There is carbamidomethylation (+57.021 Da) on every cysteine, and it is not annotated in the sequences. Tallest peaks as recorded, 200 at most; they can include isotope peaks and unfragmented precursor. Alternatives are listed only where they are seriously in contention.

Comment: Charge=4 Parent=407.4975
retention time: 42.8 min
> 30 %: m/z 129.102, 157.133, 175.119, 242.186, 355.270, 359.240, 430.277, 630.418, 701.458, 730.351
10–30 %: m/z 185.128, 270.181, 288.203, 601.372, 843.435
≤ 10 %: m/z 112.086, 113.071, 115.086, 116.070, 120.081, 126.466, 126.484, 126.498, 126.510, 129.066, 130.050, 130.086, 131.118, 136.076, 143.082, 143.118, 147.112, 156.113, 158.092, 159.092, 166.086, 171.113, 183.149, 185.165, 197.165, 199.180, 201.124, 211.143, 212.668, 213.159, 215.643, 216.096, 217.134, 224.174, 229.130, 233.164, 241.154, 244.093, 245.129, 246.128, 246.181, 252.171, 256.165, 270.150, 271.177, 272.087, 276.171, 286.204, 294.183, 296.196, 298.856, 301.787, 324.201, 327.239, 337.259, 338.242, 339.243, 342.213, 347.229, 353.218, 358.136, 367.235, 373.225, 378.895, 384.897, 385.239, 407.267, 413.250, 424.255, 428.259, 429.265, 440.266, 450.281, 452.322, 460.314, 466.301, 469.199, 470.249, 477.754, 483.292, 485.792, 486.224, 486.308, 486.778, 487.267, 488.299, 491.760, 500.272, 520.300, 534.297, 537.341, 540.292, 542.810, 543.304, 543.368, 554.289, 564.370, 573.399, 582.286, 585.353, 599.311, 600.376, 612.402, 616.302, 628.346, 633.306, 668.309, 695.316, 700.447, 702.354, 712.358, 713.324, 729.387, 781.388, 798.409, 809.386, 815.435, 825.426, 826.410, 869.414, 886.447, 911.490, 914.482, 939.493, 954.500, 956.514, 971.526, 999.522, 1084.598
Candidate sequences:
- IKIPFKNENIAAIR (0.99)
PTMs: none
Intensity explained: 47%
Protein match: Hydantoinase (SMACR_01476, A0A8S8ZRW5)
Protein positions: 926-939
Protein's organism: Sordaria macrospora
Stretches of unproven order: I1-K2, F5-E8
Fragment assignments: 112.086 -> Imm-R-NH3, 115.086 -> int AA-CO, 120.081 -> Imm-F, 143.082 -> int AA, 158.092 -> y1-NH3, 175.119 -> y1, 183.149 -> int IP-CO, 211.143 -> int IP, 215.643 -> y4++, 216.096 -> int NE-CO, 217.134 -> int PF-CO, 224.174 -> b2-H2O, 242.186 -> b2, 244.093 -> int NE, 245.129 -> int PF, 256.165 -> int IAA, 271.177 -> y2-NH3, 276.171 -> int FK, 288.203 -> y2, 337.259 -> b3-H2O, 338.242 -> b3-NH3, 339.243 -> b3-NH3 iso1, 342.213 -> y3-NH3, 355.270 -> b3, 358.136 -> int NEN, 359.240 -> y3, 373.225 -> int PFK, 413.250 -> y4-NH3, 430.277 -> y4, 452.322 -> b4, 485.792 -> b8++, 486.308 -> int KIPF, 487.267 -> int PFKN, 534.297 -> b9-NH3++, 542.810 -> b9++, 628.346 -> y11-NH3++, 730.351 -> int PFKNEN
Likely interfering peptide: LAGILTVK (2+), giving 147.112 -> y1, 185.128 -> b2, 246.181 -> y2, 347.229 -> y3, 460.314 -> y4, 573.399 -> y5, 630.418 -> y6, 701.458 -> y7

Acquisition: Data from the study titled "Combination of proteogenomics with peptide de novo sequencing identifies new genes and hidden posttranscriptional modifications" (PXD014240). The sample originates from Sordaria macrospora. Sample details: strain: R19027 (wild type); genotype: wild type; genome: PRJNA391581; material: mycelium; time: 7 days; medium: BMM liquid medium; method: trypsin digestion, pH 8. The protease used was trypsin.